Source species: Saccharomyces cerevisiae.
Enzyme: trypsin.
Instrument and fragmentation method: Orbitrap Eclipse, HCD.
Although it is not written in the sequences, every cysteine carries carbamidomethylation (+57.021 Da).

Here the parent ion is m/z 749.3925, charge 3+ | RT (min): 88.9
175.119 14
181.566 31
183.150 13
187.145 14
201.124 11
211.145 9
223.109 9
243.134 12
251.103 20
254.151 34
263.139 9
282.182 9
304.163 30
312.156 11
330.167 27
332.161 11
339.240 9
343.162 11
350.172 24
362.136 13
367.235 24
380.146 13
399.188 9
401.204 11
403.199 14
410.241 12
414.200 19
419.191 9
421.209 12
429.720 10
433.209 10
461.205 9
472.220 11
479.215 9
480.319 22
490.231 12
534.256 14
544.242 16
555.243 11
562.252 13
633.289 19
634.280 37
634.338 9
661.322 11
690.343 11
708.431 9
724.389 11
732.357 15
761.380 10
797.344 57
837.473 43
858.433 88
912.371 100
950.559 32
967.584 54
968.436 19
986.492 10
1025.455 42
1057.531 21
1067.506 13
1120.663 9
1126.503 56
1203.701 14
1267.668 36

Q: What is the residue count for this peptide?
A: 19 residues long.

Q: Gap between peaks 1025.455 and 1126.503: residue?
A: Measured gap 101.048 versus residue mass 101.048: a match to threonine (T).

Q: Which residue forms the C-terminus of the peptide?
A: R, that is, arginine.

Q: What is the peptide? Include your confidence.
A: IPGVILDELK[Acetyl]TLDYSQDER
Chance of being right: 0.99
Other contenders: nothing close

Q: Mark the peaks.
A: 175.119 -> y1 | 183.150 -> a2 | 211.145 -> b2 | 223.109 -> int YS-CO | 243.134 -> int EL | 251.103 -> int YS | 254.151 -> int PGV | 304.163 -> y2 | 312.156 -> int TLD-H2O | 330.167 -> int TLD | 339.240 -> a4 | 367.235 -> b4 | 419.191 -> y3 | 479.215 -> int LDYS | 480.319 -> b5 | 555.243 -> y9-NH3++ | 634.280 -> y5 | 708.431 -> b7 | 797.344 -> y6 | 837.473 -> b8 | 912.371 -> y7 | 950.559 -> b9 | 1025.455 -> y8 | 1120.663 -> b10 | 1126.503 -> y9 | 1203.701 -> b11-H2O

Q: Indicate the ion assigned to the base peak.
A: Peak at m/z 912.371, assigned y7: the last 7 residues (DYSQDER), charge 1+.

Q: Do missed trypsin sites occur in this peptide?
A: Count: 0.

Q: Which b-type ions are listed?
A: b2, b4, b5, b7, b8, b9 and b10.

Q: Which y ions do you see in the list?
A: y1, y2, y3, y5, y6, y7, y8 and y9.